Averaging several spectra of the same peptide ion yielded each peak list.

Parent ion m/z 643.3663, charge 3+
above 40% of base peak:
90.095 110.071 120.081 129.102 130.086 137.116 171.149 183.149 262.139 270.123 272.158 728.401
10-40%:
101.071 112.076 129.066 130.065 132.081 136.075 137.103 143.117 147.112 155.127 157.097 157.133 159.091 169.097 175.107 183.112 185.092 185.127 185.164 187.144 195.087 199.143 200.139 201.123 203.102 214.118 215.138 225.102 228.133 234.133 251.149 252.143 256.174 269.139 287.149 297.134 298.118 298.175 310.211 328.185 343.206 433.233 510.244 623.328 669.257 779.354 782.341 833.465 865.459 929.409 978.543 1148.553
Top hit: QWVNLPLVLHGASGLSTK(+8.01)
Assignment confidence: 0.90
Mods: a heavy SILAC label on K18
Explained intensity: 31%
Protein match: D-tagatose-1,6-bisphosphate aldolase subunit GatY (gatY, P0C8J6)
Location: 199-216
Protein's organism: Escherichia coli
Assignments:
- 101.071: a1
- 110.071: imm H
- 137.116: y1-H2O
- 155.127: y1
- 159.091: imm W
- 256.174: y2
- 287.149: a2
- 297.134: b2-H2O
- 298.118: b2-NH3
- 310.211: int. PLV
- 343.206: y3
- 433.233: y9^2
- 510.244: b4-H2O
- 623.328: b5-H2O
- 728.401: y8
- 833.465: b7-H2O
- 865.459: y9
- 978.543: y10

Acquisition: Origin (species): Escherichia coli. Tandem mass spectra were obtained by HCD.